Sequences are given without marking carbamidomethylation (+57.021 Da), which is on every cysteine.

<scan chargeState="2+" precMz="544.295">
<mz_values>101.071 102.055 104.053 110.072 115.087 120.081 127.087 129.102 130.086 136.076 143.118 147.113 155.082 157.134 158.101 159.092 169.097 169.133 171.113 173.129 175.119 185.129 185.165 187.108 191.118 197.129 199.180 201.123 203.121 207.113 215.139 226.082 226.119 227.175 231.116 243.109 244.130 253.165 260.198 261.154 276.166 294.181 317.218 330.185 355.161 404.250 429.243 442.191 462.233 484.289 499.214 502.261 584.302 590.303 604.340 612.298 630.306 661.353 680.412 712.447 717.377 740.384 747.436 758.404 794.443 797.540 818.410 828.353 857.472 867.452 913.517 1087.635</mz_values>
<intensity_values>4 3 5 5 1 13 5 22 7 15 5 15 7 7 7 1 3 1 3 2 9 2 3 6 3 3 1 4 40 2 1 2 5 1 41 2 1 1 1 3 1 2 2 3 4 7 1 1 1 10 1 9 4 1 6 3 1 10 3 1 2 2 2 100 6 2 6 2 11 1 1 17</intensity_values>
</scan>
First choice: MVVPGAESGLK [confident]
Modifications: none | Chemical formula: C47H82N12O15S | Explained intensity: 62% | Protein match: Fructose-bisphosphate aldolase, glycosomal (ALD, P07752) | Taxon: Trypanosoma brucei | Specificity: one end was not made by the enzyme
Peak assignments: y1 at 147.113, y2 at 260.198, y3 at 317.218, y4 at 404.250, y7 at 661.353, y8 at 758.404, y9 at 857.472, y9++ at 429.243, b2 at 231.116, b3 at 330.185, y1-H2O at 129.102, y1-NH3 at 130.086, a2 at 203.121, internal-PG-CO at 127.087, internal-GL-CO at 143.118, internal-PG at 155.082, internal-VP-CO at 169.133, internal-GL at 171.113, internal-VP at 197.129, internal-PGA at 226.119, internal-PGAE at 355.161, internal-PGAES at 442.191, internal-PGAESG at 499.214, imm. E at 102.055, imm. M at 104.053

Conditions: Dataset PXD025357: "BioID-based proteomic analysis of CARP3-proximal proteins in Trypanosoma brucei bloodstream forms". The biological material was derived from Trypanosoma brucei. The protein sample was treated with trypsin for digestion. Measured on Q Exactive. Multiply charged fragments may be listed at their singly charged m/z, since the data were charge-deconvoluted.